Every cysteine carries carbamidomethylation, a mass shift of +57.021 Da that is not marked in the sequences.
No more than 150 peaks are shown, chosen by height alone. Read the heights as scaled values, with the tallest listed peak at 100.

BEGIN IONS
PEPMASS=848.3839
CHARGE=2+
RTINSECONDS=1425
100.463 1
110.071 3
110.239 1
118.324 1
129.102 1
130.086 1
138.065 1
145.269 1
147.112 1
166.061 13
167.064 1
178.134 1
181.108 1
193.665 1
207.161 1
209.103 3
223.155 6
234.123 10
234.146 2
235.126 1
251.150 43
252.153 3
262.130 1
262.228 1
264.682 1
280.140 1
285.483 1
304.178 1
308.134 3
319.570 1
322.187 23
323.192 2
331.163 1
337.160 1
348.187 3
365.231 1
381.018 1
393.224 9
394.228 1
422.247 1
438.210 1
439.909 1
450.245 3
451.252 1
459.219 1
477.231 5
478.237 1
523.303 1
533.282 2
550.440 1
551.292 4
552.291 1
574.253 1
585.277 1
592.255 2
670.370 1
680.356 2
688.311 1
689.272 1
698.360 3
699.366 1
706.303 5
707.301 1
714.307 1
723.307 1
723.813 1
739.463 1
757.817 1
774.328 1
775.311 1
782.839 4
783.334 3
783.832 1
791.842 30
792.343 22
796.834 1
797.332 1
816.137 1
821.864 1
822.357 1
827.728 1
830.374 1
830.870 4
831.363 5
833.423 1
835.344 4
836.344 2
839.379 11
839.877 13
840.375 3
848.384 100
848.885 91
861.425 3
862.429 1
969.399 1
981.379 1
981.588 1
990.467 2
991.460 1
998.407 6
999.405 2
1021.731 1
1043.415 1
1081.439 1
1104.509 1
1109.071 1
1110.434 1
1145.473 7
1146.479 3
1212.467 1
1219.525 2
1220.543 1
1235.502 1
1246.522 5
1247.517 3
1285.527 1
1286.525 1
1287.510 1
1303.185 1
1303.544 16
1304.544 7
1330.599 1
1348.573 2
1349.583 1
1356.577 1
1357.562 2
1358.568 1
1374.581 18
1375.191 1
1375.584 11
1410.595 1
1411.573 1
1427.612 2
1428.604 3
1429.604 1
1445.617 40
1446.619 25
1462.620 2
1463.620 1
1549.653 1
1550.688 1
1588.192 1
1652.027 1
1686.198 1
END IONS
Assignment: IHAAGTFYENDENSK (prob. 99%)
Elemental formula: C73H106N20O27
Calculated monoisotopic mass: 1694.7536 Da
Error: -0.2 ppm
Share of listed intensity explained: 90%
Bonds covered: 14 of 14
Measured neutral mass: 1694.753 Da
Labelled peaks:
- 110.071: H immonium
- 129.102: y_1-H2O+
- 130.086: y_1-NH3+
- 147.112: y_1+
- 181.108: internal-HA-CO
- 209.103: internal-HA
- 223.155: a_2+
- 234.146: y_2+
- 251.150: b_2+
- 252.153: b_2+ M+1
- 280.140: internal-HAA
- 304.178: b_3-H2O+
- 322.187: b_3+
- 323.192: b_3+ M+1
- 331.163: y_3-NH3+
- 337.160: internal-HAAG
- 348.187: y_3+
- 365.231: a_4+
- 393.224: b_4+
- 394.228: b_4+ M+1
- 450.245: b_5+
- 451.252: b_5+ M+1
- 459.219: y_4-H2O+
- 477.231: y_4+
- 478.237: y_4+ M+1
- 533.282: b_6-H2O+
- 551.292: b_6+
- 552.291: b_6+ M+1
- 592.255: y_5+
- 670.370: a_7+
- 680.356: b_7-H2O+
- 689.272: y_6-NH3+
- 698.360: b_7+
- 699.366: b_7+ M+1
- 706.303: y_6+
- 707.301: y_6+ M+1
- 714.307: y_13-H2O++
- 723.307: y_13++
- 723.813: y_13++ M+1
- 782.839: y_14-H2O++
- 783.334: y_14-H2O++ M+1
- 783.832: y_14-H2O++ M+2
- 791.842: y_14++
- 792.343: y_14++ M+1
- 835.344: y_7+
- 836.344: y_7+ M+1
- 839.379: prec-H2O++
- 839.877: prec-NH3++
- 840.375: prec-NH3++ M+1
- 848.384: prec++
- 848.885: prec++ M+1
- 861.425: b_8+
- 862.429: b_8+ M+1
- 981.379: y_8-NH3+
- 990.467: b_9+
- 998.407: y_8+
- 999.405: y_8+ M+1
- 1104.509: b_10+
- 1145.473: y_9+
- 1146.479: y_9+ M+1
- 1219.525: b_11+
- 1246.522: y_10+
- 1247.517: y_10+ M+1
- 1285.527: y_11-H2O+
- 1286.525: y_11-NH3+
- 1303.544: y_11+
- 1304.544: y_11+ M+1
- 1348.573: b_12+
- 1349.583: b_12+ M+1
- 1356.577: y_12-H2O+
- 1357.562: y_12-NH3+
- 1358.568: y_12-NH3+ M+1
- 1374.581: y_12+
- 1375.584: y_12+ M+1
- 1427.612: y_13-H2O+
- 1428.604: y_13-H2O+ M+1
- 1429.604: y_13-H2O+ M+2
- 1445.617: y_13+
- 1446.619: y_13+ M+1
- 1462.620: b_13+
- 1463.620: b_13+ M+1
- 1549.653: b_14+

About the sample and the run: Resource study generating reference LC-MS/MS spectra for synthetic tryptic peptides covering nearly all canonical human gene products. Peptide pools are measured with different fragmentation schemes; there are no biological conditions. The sample: run type: standard. Fragmented using HCD. The sample consists of synthetic peptides.